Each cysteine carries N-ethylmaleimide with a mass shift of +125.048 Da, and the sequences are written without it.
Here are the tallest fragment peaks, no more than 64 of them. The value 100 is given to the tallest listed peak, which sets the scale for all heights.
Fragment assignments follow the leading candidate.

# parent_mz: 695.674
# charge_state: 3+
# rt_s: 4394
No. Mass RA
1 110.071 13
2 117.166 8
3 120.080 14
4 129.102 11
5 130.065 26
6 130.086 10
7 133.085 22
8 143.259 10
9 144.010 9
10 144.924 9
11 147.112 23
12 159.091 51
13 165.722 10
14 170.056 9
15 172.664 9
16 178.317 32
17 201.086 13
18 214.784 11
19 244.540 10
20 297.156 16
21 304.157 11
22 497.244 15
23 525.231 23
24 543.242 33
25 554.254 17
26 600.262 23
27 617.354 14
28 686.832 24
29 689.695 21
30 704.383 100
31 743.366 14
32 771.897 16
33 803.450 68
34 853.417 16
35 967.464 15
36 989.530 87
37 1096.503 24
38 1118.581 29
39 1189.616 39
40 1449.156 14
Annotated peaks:
| m/z | ion |
|---|---|
| 704.383 | y6+ |
| 989.530 | y8+ |
| 803.450 | y7+ |
| 159.091 | immonium W |
| 1189.616 | y10+ |
| 543.242 | b5+ |
| 1118.581 | y9+ |
| 1096.503 | b11+ |
| 600.262 | b6+ |
| 147.112 | y1+ |
| 525.231 | b5-H2O+ |
| 297.156 | int. PAQ |
| 771.897 | y14++ |
| 967.464 | b10+ |
| 617.354 | y5+ |
| 201.086 | b2+ |
| 129.102 | y1-H2O+ |
| 130.086 | y1-NH3+ |
Possible identities:
1. EAENVGPAQAEWVSEELVK (prob. 99%)
Mods: none
Elemental formula: C91H141N23O33
Theoretical neutral mass: 2084.0062 Da
Residues the ladder does not order: E1-A2, E3-V5, P7-Q9, E15-V18

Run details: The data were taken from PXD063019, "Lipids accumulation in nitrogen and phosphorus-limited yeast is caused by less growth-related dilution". The study's record names Yarrowia lipolytica and Rhodotorula toruloides. Digested with trypsin. Fragmented by HCD.